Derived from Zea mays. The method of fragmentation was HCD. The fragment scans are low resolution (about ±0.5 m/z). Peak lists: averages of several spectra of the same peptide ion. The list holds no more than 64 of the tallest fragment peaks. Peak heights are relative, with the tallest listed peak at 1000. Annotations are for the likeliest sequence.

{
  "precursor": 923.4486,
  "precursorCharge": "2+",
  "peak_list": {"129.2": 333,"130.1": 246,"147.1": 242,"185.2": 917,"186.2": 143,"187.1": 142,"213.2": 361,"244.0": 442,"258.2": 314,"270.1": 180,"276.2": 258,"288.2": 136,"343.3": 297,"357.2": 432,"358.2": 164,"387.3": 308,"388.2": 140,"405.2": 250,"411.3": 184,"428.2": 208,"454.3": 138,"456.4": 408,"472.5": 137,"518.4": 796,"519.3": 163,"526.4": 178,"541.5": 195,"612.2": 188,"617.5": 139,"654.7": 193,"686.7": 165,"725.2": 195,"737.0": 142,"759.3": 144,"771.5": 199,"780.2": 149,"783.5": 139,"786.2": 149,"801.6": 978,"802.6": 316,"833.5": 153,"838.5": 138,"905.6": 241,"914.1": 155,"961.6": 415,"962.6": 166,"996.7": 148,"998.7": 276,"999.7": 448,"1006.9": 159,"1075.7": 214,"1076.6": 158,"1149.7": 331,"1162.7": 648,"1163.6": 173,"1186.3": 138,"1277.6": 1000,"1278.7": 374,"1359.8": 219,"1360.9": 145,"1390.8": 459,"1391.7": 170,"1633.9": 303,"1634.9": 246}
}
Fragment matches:
* 129.2 = y(1)-H2O
* 147.1 = y(1)
* 185.2 = a(2)
* 213.2 = b(2)
* 258.2 = y(2)-H2O
* 276.2 = y(2)
* 387.3 = y(3)-H2O
* 405.2 = y(3)
* 456.4 = b(5)
* 472.5 = y(8)-H2O(2+)
* 518.4 = y(4)
* 519.3 = y(4) 13C
* 541.5 = a(6)
* 617.5 = y(5)
* 771.5 = b(8)
* 780.2 = y(14)-H2O(2+)
* 783.5 = y(7)-H2O
* 801.6 = y(7)
* 802.6 = y(7) 13C
* 961.6 = y(8)
* 962.6 = y(8) 13C
* 1075.7 = y(9)
* 1076.6 = y(9) 13C
* 1162.7 = y(10)
* 1163.6 = y(10) 13C
* 1277.6 = y(11)
* 1278.7 = y(11) 13C
* 1390.8 = y(12)
* 1391.7 = y(12) 13C
* 1633.9 = y(15)
* 1634.9 = y(15) 13C
Leading candidate: VIGGEIDSNC[Carbamidomethyl]PSVLEEK (confidence 99%)
Intensity explained: 62% | Order not fixed by the main ion series: V1-I2, G3-E5, P11-S12